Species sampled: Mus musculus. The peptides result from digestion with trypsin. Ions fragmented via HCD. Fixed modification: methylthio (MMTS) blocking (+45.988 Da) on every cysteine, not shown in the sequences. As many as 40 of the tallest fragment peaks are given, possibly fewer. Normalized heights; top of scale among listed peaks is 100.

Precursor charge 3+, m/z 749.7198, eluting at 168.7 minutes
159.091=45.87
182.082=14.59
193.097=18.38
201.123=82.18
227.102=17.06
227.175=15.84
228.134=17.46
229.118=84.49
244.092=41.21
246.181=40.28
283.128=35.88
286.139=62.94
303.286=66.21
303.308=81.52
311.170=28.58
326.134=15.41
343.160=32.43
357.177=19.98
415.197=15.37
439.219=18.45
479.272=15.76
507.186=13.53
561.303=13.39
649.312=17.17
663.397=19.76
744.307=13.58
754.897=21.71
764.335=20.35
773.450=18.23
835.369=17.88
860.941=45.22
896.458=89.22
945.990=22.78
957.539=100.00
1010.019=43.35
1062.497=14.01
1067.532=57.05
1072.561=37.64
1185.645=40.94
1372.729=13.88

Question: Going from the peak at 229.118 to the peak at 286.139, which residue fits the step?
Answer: gap=57.021; residue=glycine (G); residue mass=57.021

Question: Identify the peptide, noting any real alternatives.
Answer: IDGAVAPDHWLDPSIVWEVK
Reliability: 99%

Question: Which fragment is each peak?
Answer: 159.091: immonium W, 201.123: a2, 228.134: internal-GAV, 229.118: b2, 244.092: internal-DGA, 246.181: y2, 286.139: b3, 343.160: internal-DGAV, 357.177: b4, 415.197: internal-WLD, 479.272: y8^2, 561.303: y4, 649.312: internal-PDHWL, 754.897: y12^2, 764.335: internal-PDHWLD, 773.450: y6, 860.941: y14^2, 896.458: y15^2, 945.990: y16^2, 957.539: y8, 1010.019: y18^2, 1062.497: b10, 1067.532: y19^2, 1072.561: y9, 1185.645: y10